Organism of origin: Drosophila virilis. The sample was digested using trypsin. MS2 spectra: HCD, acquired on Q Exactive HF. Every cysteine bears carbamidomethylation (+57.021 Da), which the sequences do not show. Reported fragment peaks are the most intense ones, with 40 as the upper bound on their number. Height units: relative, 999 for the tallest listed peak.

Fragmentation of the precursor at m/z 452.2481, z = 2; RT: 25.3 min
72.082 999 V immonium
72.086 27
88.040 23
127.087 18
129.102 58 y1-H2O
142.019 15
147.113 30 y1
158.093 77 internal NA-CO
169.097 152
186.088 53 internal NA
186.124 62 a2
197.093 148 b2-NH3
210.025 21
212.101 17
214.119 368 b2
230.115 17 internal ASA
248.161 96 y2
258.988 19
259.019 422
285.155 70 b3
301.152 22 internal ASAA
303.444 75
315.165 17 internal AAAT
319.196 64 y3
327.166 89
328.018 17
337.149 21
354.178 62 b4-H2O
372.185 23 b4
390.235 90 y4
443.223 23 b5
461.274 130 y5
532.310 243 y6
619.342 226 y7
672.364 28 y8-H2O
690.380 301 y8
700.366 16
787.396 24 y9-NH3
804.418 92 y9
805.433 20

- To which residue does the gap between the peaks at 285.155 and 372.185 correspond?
  A difference of 87.030 is observed; it matches serine (S), residue mass 87.032.

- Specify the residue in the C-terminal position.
  K, that is, lysine.

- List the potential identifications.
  {"VNASAAAATK": "secure"}

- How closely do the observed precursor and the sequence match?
  The m/z calculates to 452.2483, so the error is -0.6 ppm.

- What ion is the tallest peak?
  The annotation at m/z 72.082 is V immonium, which stands for the immonium ion of valine.